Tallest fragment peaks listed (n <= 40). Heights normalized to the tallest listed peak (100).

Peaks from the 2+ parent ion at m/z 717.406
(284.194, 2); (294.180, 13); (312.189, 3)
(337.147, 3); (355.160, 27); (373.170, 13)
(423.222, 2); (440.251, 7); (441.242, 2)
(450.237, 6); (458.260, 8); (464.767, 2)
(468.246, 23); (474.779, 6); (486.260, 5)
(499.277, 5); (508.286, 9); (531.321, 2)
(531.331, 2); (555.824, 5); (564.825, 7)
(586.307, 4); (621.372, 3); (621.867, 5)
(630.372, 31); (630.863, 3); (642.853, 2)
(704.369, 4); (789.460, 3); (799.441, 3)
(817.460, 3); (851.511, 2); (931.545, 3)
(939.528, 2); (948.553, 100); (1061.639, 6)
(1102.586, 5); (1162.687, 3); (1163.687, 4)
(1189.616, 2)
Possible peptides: {"SSPTIPSRLYSLL": "99%"}
Matched intensity: 79% | Protein match: Cytochrome b-c1 complex subunit 9 (Uqcr10, Q8R1I1) | Organism: Mus musculus | Residues whose order the peaks leave open: S7-L9
Fragment annotation: 851.511 y7 | 948.553 y8 | 474.779 y8^2 | 1061.639 y9 | 531.321 y9^2 | 1162.687 y10 | 630.372 y11^2 | 373.170 b4 | 486.260 b5 | 939.528 b9 | 1102.586 b10 | 1189.616 b11 | 621.372 y11-H2O^2 | 621.867 y11-NH3^2 | 355.160 b4-H2O | 468.246 b5-H2O | 586.307 b11-H2O^2 | 642.853 b12-H2O^2 | 458.260 a5 | 294.180 int PTI-H2O | 312.189 int PTI | 704.369 int PSRLYS

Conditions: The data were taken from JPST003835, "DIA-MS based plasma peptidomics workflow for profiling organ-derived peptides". Source species: Mus musculus. Recorded for this sample: material: pancreas; extract: endogenous peptide extract. No protease was added before measurement. Spectra were acquired on timsTOF HT.